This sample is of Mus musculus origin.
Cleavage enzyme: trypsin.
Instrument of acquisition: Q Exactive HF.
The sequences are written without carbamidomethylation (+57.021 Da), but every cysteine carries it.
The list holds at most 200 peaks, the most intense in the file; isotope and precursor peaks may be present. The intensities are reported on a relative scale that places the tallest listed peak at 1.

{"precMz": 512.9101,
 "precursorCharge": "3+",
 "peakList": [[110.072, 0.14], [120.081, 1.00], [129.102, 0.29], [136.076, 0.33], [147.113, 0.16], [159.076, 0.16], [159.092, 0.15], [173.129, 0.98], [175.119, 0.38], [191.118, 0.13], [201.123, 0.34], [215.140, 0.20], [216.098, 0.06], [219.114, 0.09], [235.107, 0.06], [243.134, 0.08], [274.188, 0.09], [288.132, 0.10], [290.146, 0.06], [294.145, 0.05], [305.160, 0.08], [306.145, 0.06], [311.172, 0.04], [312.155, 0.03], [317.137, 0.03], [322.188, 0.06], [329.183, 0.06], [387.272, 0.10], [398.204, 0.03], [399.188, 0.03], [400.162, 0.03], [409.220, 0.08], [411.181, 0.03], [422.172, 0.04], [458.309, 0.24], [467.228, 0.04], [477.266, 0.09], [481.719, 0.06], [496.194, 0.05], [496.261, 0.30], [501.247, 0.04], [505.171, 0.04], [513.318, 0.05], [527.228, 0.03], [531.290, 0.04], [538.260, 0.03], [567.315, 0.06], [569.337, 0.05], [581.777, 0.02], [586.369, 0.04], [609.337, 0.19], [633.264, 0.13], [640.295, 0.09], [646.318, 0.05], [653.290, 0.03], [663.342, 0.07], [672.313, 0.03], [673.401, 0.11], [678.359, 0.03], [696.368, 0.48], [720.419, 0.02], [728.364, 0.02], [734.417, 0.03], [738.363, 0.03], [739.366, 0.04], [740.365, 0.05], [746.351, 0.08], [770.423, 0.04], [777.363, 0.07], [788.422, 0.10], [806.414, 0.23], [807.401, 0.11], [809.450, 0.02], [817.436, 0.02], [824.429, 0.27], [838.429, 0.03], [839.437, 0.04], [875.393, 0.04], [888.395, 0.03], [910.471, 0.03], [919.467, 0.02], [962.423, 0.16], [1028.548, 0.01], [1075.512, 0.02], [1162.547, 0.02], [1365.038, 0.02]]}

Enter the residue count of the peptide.
The peptide is 14 residues long.

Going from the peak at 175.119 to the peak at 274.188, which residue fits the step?
The spacing of 99.069 matches valine (V), whose residue mass is 99.068.

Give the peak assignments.
m/z 175.119: y1 +R
m/z 274.188: y2 +V
m/z 387.272: y3 +L
m/z 458.309: y4 +A
m/z 586.369: y5 +Q
m/z 673.401: y6 +S
m/z 788.422: y7 +D
m/z 919.467: y8 +M
m/z 640.295: y11^2+ +CEA
m/z 201.123: b2 +LS
m/z 569.337: y5-NH3
m/z 770.423: y7-H2O
m/z 400.162: b4-H2O
m/z 173.129: a2

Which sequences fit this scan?
LSGCEAMDSQALVR
Confidence: 99%
Alternative assignments: none found

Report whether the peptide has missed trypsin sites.
No.

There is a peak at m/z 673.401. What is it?
The m/z 673.401 peak is y6, meaning the last 6 residues (SQALVR), charge 1+.